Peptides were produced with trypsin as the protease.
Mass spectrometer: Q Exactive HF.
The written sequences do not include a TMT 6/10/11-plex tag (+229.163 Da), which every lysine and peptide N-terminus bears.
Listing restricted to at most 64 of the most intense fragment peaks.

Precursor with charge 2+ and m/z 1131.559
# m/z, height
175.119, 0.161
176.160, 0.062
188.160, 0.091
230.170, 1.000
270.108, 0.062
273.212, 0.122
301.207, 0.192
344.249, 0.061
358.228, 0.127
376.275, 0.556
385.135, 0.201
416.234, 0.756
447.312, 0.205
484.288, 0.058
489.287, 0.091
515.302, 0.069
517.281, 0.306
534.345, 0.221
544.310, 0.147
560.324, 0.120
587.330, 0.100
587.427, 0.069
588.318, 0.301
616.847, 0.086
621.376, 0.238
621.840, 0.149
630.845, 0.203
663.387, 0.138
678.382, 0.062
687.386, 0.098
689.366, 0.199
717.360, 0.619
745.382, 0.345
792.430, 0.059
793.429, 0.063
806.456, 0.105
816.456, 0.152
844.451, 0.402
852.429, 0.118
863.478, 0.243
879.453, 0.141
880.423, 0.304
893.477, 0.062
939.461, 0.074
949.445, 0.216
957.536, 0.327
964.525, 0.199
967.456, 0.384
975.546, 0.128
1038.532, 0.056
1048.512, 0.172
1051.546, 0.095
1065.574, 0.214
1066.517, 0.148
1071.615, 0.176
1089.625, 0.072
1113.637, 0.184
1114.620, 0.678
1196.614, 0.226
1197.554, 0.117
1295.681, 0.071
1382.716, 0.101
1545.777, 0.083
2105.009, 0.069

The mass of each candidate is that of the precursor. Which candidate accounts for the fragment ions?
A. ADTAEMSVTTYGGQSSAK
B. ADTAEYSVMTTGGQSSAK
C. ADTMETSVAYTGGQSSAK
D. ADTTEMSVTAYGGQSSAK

Answer: B (ADTAEYSVMTTGGQSSAK). How many b and y ions match? 12 for A, 21 for B, 10 for C and 9 for D.

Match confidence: near certain, 99%
Labelled peaks:
whole tag 230.170
a1 273.212
b1 301.207
y1 376.275
b2 416.234
y2 447.312
a3 489.287
b3 517.281
y3 534.345
a4 560.324
b4 588.318
y4 621.376
a5 689.366
b5 717.360
y6 806.456
a6 852.429
y7 863.478
b6 880.423
a7 939.461
b7-H2O 949.445
y8 964.525
b7 967.456
a8 1038.532
b8-H2O 1048.512
y9 1065.574
b8 1066.517
y10 1196.614
b9 1197.554
y11 1295.681
y12 1382.716
y13 1545.777